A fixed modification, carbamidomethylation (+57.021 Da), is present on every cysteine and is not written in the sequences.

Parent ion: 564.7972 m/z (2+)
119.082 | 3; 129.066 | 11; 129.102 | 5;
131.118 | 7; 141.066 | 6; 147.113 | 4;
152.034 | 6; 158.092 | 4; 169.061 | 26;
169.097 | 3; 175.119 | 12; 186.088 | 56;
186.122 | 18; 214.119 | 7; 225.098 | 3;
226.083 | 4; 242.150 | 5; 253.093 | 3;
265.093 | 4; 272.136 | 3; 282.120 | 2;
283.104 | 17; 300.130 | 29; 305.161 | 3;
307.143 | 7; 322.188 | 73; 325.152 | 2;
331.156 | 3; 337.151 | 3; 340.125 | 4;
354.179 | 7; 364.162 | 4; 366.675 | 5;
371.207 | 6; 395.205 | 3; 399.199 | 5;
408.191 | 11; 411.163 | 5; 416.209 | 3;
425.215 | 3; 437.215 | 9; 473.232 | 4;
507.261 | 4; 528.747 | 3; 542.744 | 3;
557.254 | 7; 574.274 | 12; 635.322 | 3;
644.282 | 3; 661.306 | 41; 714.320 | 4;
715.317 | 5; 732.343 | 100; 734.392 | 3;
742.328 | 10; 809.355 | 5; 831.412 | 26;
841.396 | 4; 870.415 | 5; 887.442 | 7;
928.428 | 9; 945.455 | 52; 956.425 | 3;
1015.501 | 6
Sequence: IQH[Oxidation]VQVTCK (confidence 40%)
Observed mass: 1127.580 Da
Ions assigned:
y1-H2O: 129.102
y1: 147.113
b2: 242.150
y2: 307.143
b3: 395.205
y3: 408.191
y4: 507.261
y5: 635.322
y6: 734.392
y7-NH3: 870.415
y7: 887.442
y8: 1015.501

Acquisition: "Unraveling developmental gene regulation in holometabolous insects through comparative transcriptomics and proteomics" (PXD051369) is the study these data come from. Sample from Bombyx mori. Conditions of this sample: material: whole animal; time: egg, freshly laid (white); stage: egg. Proteins were digested with trypsin. The spectra come from Orbitrap Exploris 480, and fragmentation was by HCD.